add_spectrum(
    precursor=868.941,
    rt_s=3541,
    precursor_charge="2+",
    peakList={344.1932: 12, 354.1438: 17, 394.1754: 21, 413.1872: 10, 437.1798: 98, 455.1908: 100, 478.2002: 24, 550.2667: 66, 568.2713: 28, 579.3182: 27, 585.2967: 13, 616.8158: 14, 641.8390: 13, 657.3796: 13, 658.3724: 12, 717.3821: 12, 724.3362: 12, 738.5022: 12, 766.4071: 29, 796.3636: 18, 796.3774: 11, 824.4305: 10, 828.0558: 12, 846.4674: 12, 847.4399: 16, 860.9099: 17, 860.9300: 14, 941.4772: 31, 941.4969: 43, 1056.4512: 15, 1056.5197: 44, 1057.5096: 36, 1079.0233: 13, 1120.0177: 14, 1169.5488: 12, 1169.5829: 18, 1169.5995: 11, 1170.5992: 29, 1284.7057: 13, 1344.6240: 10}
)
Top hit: (+43.01)-YFTIIDAPGHADFVK - 0.90
Elemental formula: C82H117N19O23
Calculated mass: 1735.8570 Da
Backbone bonds with an ion: 7 of 14
Precursor neutral mass: 1735.867 Da
Stretches of unproven order: Y1-F2, A7-H10, A11-D12, F13-K15
Fragment annotation: 354.1438 [b(2)], 437.1798 [b(3)-H2O], 455.1908 [b(3)], 478.2002 [PGHAD internal], 550.2667 [b(4)-H2O], 568.2713 [b(4)], 579.3182 [y(5)], 585.2967 [y(11)^2], 641.8390 [y(12)^2], 796.3774 [b(6)], 941.4772 [y(9)], 1056.5197 [y(10)], 1169.5995 [y(11)], 1344.6240 [b(12)]

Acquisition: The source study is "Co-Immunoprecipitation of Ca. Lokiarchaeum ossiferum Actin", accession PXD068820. Derived from Candidatus Lokiarchaeum ossiferum. The sample: material: formaldehyde-crosslinked cell lysate; treatment: anti-Lokiactin antibody pull-down; extract: immunoprecipitation, on-bead digest. The protease used was trypsin. The instrument was timsTOF HT.